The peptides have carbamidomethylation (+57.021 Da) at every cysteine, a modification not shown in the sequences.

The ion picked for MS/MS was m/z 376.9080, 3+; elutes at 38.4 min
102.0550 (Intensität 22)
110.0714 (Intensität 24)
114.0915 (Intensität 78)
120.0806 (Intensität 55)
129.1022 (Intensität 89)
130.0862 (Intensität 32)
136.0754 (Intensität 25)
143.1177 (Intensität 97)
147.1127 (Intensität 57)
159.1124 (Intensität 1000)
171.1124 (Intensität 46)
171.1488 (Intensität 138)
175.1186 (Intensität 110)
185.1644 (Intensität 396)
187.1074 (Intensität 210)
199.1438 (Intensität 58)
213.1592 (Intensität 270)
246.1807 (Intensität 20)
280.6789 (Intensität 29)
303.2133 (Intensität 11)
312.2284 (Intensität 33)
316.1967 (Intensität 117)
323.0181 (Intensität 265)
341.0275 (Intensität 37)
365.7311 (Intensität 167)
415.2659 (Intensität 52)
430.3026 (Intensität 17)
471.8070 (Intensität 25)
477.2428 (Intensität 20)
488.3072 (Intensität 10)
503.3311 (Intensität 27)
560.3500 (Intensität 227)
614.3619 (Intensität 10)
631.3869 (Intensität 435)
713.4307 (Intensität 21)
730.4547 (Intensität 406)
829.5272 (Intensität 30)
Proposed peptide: SVLVVAGSLKR 99%
Calculated monoisotopic mass: 1127.7026 Da; Explained intensity: 83%; Measured neutral mass: 1127.702 Da; Order not shown by the fragments: S1-V2, S8-L9
Ions assigned: 175.1186 is y(1)+ | 303.2133 is y(2)+ | 503.3311 is y(4)+ | 560.3500 is y(5)+ | 280.6789 is y(5)++ | 631.3869 is y(6)+ | 316.1967 is y(6)++ | 730.4547 is y(7)+ | 365.7311 is y(7)++ | 829.5272 is y(8)+ | 415.2659 is y(8)++ | 471.8070 is y(9)++ | 187.1074 is b(2)+ | 614.3619 is y(6)-NH3+ | 159.1124 is a(2)+ | 143.1177 is internal VA-CO | 171.1124 is internal VA | 171.1488 is internal VV-CO | 185.1644 is internal VL-CO | 199.1438 is internal VV | 213.1592 is internal VL | 312.2284 is internal VLV

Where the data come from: Sample: Homo sapiens. Sample conditions: material: ejaculated spermatozoa. Protein cleavage by trypsin. The fragmentation method was HCD.